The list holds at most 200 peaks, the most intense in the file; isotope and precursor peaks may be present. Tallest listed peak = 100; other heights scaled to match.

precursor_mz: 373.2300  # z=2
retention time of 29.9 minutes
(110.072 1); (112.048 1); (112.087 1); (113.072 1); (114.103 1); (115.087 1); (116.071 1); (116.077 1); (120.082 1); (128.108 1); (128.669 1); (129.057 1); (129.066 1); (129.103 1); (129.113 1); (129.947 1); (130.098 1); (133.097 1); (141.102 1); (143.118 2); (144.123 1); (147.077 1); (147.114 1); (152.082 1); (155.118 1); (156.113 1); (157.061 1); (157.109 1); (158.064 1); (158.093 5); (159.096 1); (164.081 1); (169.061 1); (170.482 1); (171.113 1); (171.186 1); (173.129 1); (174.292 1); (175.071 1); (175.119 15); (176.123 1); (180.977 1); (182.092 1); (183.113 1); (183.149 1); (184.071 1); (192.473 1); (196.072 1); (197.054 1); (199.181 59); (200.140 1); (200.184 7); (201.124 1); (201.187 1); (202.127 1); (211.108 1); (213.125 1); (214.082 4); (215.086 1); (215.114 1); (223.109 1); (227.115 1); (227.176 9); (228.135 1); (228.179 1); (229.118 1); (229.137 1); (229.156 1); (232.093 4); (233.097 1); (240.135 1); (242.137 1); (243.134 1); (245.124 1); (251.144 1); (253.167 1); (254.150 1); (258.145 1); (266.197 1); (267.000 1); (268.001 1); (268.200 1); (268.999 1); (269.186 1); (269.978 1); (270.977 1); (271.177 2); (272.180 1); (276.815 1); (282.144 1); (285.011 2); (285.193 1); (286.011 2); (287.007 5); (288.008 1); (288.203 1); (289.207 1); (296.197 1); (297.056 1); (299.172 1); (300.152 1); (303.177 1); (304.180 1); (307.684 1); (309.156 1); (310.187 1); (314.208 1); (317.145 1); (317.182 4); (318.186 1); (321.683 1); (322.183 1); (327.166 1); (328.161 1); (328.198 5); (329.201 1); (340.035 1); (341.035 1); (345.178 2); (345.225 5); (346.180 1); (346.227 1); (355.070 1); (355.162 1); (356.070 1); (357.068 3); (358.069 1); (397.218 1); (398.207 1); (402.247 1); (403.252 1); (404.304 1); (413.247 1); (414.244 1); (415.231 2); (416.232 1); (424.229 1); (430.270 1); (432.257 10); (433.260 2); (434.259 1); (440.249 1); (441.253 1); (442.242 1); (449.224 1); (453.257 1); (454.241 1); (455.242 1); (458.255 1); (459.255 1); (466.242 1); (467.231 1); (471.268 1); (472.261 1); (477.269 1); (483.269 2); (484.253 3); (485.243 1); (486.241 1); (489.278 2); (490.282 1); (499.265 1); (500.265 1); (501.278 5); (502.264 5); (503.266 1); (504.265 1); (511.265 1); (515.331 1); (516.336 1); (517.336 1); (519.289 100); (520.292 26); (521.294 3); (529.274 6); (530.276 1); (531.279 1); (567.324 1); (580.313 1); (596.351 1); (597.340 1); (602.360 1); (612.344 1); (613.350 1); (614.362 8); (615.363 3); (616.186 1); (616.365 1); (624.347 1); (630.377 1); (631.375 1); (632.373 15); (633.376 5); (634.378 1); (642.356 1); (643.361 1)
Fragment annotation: 175.119 = y1 +R; 288.203 = y2 +L; 345.225 = y3 +G; 432.257 = y4 +S; 519.289 = y5 +S; 632.373 = y6 +L; 227.176 = b2 +LL; 314.208 = b3 +S; 157.109 = y1-H2O; 158.093 = y1-NH3; 271.177 = y2-NH3; 328.198 = y3-NH3; 414.244 = y4-H2O; 415.231 = y4-NH3; 501.278 = y5-H2O; 502.264 = y5-NH3; 251.144 = y5-H2O++; 614.362 = y6-H2O; 307.684 = y6-H2O++; 296.197 = b3-H2O; 440.249 = b5-H2O; 199.181 = a2; 143.118 = internal-GL-CO; 147.077 = internal-SS-CO; 157.061 = internal-SS-H2O; 171.113 = internal-GL; 173.129 = internal-LS-CO; 175.071 = internal-SS; 183.113 = internal-LS-H2O; 201.124 = internal-LS; 214.082 = internal-SSG-H2O; 232.093 = internal-SSG; 240.135 = internal-SGL-H2O; 258.145 = internal-SGL; 345.178 = internal-LSSG; 112.087 = imm(R-NH3); 129.113 = imm(R); 144.123 = internal-GL-CO 13C; 158.064 = internal-SS-H2O 13C; 159.096 = y1-NH3 13C; 176.123 = y1 13C; 200.184 = a2 13C; 201.187 = a2 13C2; 202.127 = internal-LS 13C; 215.086 = internal-SSG-H2O 13C; 228.179 = b2 13C; 233.097 = internal-SSG 13C; 272.180 = y2-NH3 13C; 289.207 = y2 13C; 329.201 = y3-NH3 13C; 346.180 = internal-LSSG 13C; 346.227 = y3 13C; 416.232 = y4-NH3 13C; 433.260 = y4 13C; 434.259 = y4 13C2; 503.266 = y5-NH3 13C; 504.265 = y5-NH3 13C2; 520.292 = y5 13C; 521.294 = y5 13C2; 615.363 = y6-H2O 13C; 616.365 = y6-H2O 13C2; 633.376 = y6 13C; 634.378 = y6 13C2
Putative peptide: LLSSGLR (prob. 80%) / IISSGLR (prob. 5%)

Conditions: In terms of species, the sample is from Homo sapiens. Note that fragmentation was by HCD.